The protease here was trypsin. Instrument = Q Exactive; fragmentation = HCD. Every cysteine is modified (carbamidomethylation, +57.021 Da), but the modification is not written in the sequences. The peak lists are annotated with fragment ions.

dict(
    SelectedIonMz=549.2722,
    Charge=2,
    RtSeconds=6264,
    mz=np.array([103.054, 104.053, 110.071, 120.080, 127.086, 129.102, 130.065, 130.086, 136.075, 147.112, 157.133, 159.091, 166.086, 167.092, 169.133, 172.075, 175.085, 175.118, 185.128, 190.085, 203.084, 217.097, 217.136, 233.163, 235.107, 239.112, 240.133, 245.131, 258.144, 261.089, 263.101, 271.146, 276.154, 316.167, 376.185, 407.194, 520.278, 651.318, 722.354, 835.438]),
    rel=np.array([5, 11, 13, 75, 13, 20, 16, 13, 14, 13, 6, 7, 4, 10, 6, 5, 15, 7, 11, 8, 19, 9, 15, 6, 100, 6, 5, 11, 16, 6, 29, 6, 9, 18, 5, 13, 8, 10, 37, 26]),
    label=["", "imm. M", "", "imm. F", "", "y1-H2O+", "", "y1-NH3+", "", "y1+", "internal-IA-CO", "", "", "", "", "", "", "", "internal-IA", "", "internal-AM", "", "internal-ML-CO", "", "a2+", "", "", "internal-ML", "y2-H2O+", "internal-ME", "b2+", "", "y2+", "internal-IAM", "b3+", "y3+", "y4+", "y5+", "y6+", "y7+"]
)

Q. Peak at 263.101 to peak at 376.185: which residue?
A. Observed difference: 113.084. Matching residue: leucine or isoleucine (L/I). Residue mass: 113.084.

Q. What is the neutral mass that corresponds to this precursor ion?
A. The m/z less the proton mass (1.00728), all multiplied by 2, is 1096.530 Da.

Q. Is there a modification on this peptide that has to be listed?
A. The answer is no.

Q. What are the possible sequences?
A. DFIAMLMEK
Assignment confidence: near certain, 99%
Alternatives: nothing close

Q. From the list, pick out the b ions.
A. b2 and b3.

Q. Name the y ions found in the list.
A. y1, y2, y3, y4, y5, y6 and y7.

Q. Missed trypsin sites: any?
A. None present.